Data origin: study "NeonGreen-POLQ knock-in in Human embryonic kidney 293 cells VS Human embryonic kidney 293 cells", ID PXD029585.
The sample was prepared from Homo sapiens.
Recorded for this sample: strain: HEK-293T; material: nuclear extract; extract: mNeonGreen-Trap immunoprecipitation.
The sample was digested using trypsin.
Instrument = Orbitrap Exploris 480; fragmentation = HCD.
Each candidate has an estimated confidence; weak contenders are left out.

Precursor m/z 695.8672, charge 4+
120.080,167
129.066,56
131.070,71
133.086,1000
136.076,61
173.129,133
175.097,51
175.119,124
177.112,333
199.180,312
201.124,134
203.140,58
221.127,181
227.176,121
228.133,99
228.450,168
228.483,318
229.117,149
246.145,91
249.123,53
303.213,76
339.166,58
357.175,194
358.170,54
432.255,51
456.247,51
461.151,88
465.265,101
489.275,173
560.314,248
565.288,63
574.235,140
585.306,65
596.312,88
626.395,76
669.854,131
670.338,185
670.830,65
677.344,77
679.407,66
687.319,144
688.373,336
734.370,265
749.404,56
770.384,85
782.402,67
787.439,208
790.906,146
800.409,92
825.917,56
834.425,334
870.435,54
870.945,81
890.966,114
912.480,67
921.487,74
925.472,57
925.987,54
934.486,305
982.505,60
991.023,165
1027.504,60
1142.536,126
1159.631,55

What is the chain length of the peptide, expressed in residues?
It has 23 residues.

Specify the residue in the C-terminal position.
Lysine (K).

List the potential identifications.
IITDDEIISLSIEFFDQNRLDRK
Confidence in the match: high

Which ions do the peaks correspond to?
120.08 immonium F | 199.18 a2+ | 227.18 b2+ | 303.21 y2+ | 461.15 TDDE internal | 465.27 y7++ | 596.31 y9++ | 669.85 y10++ | 687.32 b6+ | 734.37 y11++ | 782.40 b7-H2O+ | 790.91 y12++ | 800.41 b7+ | 825.92 y13-NH3++ | 834.43 y13++ | 890.97 y14++ | 925.47 y15-H2O++ | 934.49 y15++ | 982.51 b9-H2O+ | 991.02 y16++

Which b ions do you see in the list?
b2, b6 and b7.

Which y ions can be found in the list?
y2, y7, y9, y10, y11, y12, y13, y14, y15 and y16.

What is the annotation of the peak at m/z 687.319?
You are looking at b6+ at m/z 687.319, which corresponds to the first 6 residues (IITDDE), charge 1+.

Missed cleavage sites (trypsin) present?
2, C-terminal to R19 and R22.